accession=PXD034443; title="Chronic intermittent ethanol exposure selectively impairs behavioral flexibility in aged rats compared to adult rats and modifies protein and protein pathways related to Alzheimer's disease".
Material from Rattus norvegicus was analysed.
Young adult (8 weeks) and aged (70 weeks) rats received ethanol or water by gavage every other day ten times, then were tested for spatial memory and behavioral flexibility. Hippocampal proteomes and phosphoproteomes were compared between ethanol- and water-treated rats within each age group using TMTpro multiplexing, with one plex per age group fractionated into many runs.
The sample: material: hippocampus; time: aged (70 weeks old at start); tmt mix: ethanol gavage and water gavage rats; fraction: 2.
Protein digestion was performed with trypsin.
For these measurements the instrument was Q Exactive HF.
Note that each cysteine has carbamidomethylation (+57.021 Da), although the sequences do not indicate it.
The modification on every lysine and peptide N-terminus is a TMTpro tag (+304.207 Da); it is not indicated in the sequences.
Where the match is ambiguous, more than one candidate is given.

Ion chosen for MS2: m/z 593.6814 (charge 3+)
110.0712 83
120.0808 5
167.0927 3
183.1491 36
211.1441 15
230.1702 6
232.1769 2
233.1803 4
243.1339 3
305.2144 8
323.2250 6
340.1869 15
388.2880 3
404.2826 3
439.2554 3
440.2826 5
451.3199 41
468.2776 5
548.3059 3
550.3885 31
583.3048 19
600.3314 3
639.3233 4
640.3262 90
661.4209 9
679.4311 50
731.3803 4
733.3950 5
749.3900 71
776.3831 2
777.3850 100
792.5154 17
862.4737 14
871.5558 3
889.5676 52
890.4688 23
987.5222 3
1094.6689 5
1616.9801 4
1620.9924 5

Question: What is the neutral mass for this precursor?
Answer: 1778.022 Da, obtained as 3 × (m/z − 1.00728).

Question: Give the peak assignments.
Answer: 110.0712 (imm(H)); 183.1491 (internal-LP-28); 211.1441 (internal-LP); 243.1339 (internal-IE); 305.2144 (whole tag); 340.1869 (internal-PIE); 439.2554 (internal-PIEV); 440.2826 (a1); 451.3199 (y1); 468.2776 (b1); 550.3885 (y2); 583.3048 (b2); 640.3262 (b3); 661.4209 (y3-18); 679.4311 (y3); 749.3900 (a4); 777.3850 (b4); 792.5154 (y4); 862.4737 (a5); 871.5558 (y5-18); 889.5676 (y5); 890.4688 (b5); 987.5222 (b6)

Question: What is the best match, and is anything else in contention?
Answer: YDGHLPIEVK (very high, 99%)

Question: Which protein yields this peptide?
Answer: Nicotinamide phosphoribosyltransferase (Nampt, Q80Z29), residues 108 to 117.

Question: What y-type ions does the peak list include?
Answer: y1, y2, y3, y4 and y5.

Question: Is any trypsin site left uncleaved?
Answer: No missed sites.